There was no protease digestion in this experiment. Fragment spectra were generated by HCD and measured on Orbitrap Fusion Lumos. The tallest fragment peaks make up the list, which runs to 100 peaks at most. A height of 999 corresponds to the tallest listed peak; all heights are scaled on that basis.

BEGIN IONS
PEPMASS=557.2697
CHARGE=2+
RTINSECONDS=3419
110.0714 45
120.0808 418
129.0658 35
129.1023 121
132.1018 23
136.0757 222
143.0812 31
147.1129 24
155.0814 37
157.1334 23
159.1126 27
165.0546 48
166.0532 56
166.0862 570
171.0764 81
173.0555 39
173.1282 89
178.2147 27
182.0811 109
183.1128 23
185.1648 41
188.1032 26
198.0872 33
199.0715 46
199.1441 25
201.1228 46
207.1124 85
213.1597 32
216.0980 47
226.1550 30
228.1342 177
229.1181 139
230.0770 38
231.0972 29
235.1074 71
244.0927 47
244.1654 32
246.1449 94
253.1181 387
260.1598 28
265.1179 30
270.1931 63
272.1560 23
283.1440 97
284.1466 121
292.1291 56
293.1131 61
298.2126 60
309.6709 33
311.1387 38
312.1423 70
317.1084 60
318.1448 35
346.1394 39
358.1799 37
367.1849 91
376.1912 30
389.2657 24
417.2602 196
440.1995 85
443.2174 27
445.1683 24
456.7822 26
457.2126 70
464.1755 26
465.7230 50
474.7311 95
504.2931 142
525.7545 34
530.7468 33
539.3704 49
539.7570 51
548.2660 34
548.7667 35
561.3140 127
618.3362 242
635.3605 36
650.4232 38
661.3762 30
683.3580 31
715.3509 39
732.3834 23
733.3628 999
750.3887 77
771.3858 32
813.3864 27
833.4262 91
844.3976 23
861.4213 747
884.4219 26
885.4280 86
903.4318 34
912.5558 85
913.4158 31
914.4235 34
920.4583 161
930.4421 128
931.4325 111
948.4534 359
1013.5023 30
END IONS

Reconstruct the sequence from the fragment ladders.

The precursor ion (m/z 557.2697, charge 2+) has a neutral mass of 1112.525 Da.

Start at 1.007 (a proton) and follow the b series from the N-terminus:
b2 270.1931: +269.1858 = a gap (could be L/I + R, in either order)
b3 417.2602: +147.0671 = F
b4 504.2931: +87.0329 = S
b5 561.3140: +57.0209 = G
b6 618.3362: +57.0222 = G
b7 733.3628: +115.0266 = D
b8 861.4213: +128.0585 = Q
b9 948.4534: +87.0321 = S
From the last b ion to the whole peptide (MH+, less water): 147.07 = F

Combined: {269.1858}FSGGDQSF. These steps give only the mass of each gap.

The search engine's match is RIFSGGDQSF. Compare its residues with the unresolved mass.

The gap of 269.1858 is RI, calculated 269.185.
Its calculated mass is 1112.525 Da, and the precursor gives 1112.525.

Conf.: 0.99
Fragment ions: imm(F) 120.08, y1 166.09, internal GD 173.06, internal QS-CO 188.10, internal QS-H2O 198.09, internal QS 216.10, internal GGD 230.08, y2-H2O 235.11, internal DQ 244.09, y2 253.12, b2 270.19, b5-H2O^2 272.16, internal FSG 292.13, b6^2 309.67, internal SGGD 317.11, b7-H2O^2 358.18, b7^2 367.18, a3 389.27, b3 417.26, b9-H2O^2 465.72, b9^2 474.73, b4 504.29, parent-H2O^2 548.27, parent-H2O^2 iso1 548.77, b5 561.31, b6 618.34, b7-H2O 715.35, b7 733.36, a8 833.43, b8-NH3 844.40, b8 861.42, a9 920.46, b9-H2O 930.44, b9-NH3 931.43, b9 948.45